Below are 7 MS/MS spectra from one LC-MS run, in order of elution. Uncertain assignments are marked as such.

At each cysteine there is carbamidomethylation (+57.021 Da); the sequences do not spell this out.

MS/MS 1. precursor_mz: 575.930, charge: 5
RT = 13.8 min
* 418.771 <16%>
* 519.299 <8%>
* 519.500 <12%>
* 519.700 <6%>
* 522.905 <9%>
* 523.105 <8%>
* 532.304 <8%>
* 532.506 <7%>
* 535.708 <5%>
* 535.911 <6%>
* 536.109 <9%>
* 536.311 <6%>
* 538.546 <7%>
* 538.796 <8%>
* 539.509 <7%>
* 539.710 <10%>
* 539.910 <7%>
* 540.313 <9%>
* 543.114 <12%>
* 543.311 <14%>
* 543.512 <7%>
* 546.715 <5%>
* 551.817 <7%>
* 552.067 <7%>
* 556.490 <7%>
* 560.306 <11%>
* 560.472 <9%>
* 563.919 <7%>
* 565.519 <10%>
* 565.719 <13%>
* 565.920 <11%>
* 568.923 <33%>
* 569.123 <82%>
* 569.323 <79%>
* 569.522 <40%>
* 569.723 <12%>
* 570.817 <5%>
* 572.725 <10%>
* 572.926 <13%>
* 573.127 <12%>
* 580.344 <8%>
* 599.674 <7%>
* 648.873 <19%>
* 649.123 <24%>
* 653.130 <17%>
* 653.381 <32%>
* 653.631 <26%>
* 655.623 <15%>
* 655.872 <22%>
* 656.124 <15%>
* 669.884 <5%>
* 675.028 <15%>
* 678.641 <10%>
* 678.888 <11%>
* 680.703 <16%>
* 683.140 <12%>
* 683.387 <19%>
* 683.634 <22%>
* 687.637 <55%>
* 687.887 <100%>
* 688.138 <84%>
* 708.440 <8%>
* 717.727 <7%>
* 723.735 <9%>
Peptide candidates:
* KQSQRTAVRNKIKEENEKKKGKTF (prob. 0.60)
Fragment ions: b17+++ at 680.703 | y7++ at 418.771 | y9++ at 540.313 | b9-H2O++ at 519.299 | y5+ at 580.344 | y6+ at 708.440 | b15+++ at 599.674

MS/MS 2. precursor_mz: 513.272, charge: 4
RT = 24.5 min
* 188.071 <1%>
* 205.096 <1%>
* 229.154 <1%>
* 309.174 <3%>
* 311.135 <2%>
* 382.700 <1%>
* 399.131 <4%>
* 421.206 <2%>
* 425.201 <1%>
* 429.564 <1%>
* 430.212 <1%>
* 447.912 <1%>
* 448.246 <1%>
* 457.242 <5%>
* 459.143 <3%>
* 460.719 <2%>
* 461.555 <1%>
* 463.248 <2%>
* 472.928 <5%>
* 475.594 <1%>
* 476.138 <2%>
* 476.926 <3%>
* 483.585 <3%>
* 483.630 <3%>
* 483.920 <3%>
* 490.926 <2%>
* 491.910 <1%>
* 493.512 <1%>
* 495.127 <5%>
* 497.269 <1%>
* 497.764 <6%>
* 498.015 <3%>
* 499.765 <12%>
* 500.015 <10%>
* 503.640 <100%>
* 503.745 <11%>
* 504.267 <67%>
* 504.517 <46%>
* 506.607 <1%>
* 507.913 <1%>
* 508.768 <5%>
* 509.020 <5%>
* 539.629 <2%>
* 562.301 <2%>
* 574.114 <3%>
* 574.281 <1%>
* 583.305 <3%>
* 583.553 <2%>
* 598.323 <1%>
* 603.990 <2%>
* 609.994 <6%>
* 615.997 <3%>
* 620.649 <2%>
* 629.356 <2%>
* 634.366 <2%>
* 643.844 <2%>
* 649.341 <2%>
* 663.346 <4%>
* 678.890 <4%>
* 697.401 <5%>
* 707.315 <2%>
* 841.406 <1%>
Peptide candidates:
* RTALAERAATSGTTTKTGAW (prob. 0.90)
Formula: C86H144N28O30
Backbone bonds with an ion: 5 of 19
Taxon: Chlamydomonas reinhardtii
Fragment ions: prec-H2O++++ at 508.768 | prec-NH3++++ at 509.020 | y6+ at 663.346 | b19+++ at 615.997 | b16+++ at 539.629 | b13++ at 643.844 | b14+++ at 463.248 | y5+ at 562.301 | y7++ at 382.700 | b13+++ at 429.564 | y1+ at 205.096

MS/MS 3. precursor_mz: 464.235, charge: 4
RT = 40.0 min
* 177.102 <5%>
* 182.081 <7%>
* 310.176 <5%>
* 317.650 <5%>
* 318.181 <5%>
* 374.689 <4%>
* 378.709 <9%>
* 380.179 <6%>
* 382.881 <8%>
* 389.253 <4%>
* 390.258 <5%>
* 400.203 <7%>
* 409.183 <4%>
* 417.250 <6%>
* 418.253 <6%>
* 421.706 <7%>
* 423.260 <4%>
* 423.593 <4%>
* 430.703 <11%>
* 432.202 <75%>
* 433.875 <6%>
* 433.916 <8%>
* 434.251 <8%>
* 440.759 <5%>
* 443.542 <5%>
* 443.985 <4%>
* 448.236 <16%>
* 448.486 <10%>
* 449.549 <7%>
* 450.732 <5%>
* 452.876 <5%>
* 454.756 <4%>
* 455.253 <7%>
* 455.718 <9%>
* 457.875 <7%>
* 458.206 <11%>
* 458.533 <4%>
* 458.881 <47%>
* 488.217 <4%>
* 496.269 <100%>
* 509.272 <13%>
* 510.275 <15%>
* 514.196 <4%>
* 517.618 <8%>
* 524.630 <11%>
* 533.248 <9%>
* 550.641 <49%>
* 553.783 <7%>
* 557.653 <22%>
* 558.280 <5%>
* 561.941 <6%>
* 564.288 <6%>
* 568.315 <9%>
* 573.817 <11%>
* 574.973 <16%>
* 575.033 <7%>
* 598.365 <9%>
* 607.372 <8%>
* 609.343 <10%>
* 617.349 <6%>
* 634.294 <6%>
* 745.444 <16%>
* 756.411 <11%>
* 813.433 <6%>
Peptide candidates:
* (-17.03)-QERIRIPDDKM(+15.99)KYY (prob. 0.90)
Formula: C82H128N22O25S
Backbone bonds with an ion: 3 of 13
Taxon: Chlamydomonas reinhardtii
Fragment ions: b8++ at 496.269 | y6++ at 432.202 | prec-CH4SO++++ at 448.236 | prec-CH4SO++++ isotope at 448.486 | y1+ at 182.081 | b9++ at 553.783 | y6-CH4SO++ at 400.203 | y5++ at 374.689

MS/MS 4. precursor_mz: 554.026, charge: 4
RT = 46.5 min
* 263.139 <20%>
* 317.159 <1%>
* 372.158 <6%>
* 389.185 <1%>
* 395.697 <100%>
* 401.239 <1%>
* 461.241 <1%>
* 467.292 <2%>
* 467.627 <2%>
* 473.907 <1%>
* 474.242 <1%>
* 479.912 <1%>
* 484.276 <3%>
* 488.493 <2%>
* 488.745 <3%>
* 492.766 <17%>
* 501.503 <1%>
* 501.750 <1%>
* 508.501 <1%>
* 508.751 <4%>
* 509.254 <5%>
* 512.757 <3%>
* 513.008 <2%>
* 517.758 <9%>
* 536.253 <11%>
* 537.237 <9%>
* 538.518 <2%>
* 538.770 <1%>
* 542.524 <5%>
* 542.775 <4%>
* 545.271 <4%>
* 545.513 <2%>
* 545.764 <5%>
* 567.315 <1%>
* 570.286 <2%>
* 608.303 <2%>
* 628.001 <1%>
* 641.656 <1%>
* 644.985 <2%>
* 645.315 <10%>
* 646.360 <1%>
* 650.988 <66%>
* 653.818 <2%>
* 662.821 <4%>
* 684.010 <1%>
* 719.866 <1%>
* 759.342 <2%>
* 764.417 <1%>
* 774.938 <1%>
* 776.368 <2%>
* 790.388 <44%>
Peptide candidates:
* TGKLTDGSKFDSSLDRNQPF (prob. 0.90)
Formula: C95H149N27O34
Backbone bonds with an ion: 6 of 19
Taxon: Chlamydomonas reinhardtii
Fragment ions: b18+++ at 650.988 | y2+ at 263.139 | b13++ at 662.821 | y8++ at 488.745 | b5-NH3+ at 484.276 | y6+ at 776.368 | b13-H2O++ at 653.818 | b17+++ at 608.303 | y6-NH3+ at 759.342 | b16+++ at 570.286 | b14+++ at 479.912

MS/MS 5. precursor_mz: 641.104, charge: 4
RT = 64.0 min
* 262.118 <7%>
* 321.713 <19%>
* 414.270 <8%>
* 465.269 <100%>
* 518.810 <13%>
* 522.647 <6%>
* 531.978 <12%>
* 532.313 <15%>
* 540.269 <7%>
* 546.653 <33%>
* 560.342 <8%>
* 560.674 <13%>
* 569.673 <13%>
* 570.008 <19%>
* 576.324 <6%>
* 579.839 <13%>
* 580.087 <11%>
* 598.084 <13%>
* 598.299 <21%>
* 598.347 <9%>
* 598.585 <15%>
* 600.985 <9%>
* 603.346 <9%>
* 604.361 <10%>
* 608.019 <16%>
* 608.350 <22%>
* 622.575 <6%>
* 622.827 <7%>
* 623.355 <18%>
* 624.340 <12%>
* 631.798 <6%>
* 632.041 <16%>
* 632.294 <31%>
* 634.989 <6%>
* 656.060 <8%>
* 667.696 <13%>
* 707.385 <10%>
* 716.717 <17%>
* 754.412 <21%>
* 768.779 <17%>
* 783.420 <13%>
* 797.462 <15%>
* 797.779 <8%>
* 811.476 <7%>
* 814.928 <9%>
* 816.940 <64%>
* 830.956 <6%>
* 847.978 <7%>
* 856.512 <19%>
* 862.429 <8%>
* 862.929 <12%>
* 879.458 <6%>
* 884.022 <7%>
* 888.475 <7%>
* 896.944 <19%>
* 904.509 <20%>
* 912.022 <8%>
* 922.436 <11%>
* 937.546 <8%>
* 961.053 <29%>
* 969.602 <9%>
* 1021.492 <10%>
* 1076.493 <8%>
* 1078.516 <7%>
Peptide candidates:
* ATKLFPKFSQGLAQDPTTRRIW (prob. 0.90)
Formula: C118H185N33O31
Backbone bonds with an ion: 7 of 21
Taxon: Chlamydomonas reinhardtii
Fragment ions: y7++ at 465.269 | b15++ at 816.940 | y19+++ at 754.412 | y18+++ at 716.717 | y20++++ at 598.084 | y17+++ at 667.696 | y12++ at 707.385 | y14++ at 814.928 | b4+ at 414.270 | y15-H2O++ at 879.458

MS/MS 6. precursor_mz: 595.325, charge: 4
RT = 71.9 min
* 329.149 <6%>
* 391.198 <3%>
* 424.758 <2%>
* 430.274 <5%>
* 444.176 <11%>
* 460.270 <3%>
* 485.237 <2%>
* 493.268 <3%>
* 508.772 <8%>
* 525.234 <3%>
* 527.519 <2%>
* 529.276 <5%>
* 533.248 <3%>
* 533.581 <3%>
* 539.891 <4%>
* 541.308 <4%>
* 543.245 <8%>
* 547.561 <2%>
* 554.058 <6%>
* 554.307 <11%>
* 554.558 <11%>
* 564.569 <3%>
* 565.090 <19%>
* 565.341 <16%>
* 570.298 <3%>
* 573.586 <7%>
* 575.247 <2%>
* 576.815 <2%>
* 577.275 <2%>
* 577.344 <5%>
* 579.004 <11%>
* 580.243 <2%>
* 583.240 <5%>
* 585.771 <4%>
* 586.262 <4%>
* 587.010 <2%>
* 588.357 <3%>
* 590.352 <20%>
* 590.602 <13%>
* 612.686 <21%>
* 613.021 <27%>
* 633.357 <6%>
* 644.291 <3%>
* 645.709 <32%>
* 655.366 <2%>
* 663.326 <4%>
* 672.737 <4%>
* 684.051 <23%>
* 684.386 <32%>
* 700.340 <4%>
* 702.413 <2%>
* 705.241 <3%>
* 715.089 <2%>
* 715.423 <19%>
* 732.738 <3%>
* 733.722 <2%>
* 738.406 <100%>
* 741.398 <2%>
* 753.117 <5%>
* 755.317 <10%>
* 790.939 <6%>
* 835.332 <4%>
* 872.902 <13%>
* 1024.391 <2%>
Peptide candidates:
* NTIRTGRANPAILDKITVDYF (prob. 0.90)
Formula: C106H172N30O32
Backbone bonds with an ion: 9 of 20
Taxon: Chlamydomonas reinhardtii
Fragment ions: b20+++ at 738.406 | b18+++ at 645.709 | b19+++ isotope at 684.386 | b17+++ isotope at 613.021 | b19+++ at 684.051 | b17+++ at 612.686 | b16+++ at 579.004 | y3+ at 444.176 | y4+ at 543.245 | y2+ at 329.149 | b12++ at 633.357 | b15+++ at 541.308 | y5+ at 644.291 | b13+++ at 460.270 | y4-H2O+ at 525.234 | b11++ at 576.815

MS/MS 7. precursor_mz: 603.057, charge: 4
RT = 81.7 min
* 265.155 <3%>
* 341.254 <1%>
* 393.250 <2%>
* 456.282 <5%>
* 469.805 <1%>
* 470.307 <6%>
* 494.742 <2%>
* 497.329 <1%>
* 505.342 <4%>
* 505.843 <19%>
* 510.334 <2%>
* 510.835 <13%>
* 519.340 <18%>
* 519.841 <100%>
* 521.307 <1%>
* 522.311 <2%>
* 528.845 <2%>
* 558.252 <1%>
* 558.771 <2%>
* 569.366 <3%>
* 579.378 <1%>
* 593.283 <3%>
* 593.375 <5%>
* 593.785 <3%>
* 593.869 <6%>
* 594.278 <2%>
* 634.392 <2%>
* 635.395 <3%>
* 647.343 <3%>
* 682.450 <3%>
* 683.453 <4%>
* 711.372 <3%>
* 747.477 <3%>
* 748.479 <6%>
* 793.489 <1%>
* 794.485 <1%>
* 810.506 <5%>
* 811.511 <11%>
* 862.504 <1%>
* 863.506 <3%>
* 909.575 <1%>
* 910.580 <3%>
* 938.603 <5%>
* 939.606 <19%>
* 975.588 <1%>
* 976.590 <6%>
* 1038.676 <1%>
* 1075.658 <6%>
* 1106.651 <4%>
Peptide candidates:
* KGAM(+15.99)GVADELQGLLEGSKRADTF (prob. 0.60)
Fragment ions: y13++ at 711.372 | y12++ at 647.343 | b10++ at 494.742 | b11++ at 558.771

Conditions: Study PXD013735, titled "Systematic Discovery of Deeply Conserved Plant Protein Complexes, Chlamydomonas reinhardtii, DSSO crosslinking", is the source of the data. The sample is from Chlamydomonas reinhardtii. The sample: run type: fraction series; strain: UTEX 90; material: whole-cell native extract; treatment: DSSO crosslinking (0.5 mM, 1 hour); extract: size exclusion chromatography fraction of native extract; fraction: SEC fraction 16. Protein digestion was performed with chymotrypsin. The fragmentation method was CID, and the measurements were made on Orbitrap Fusion Lumos.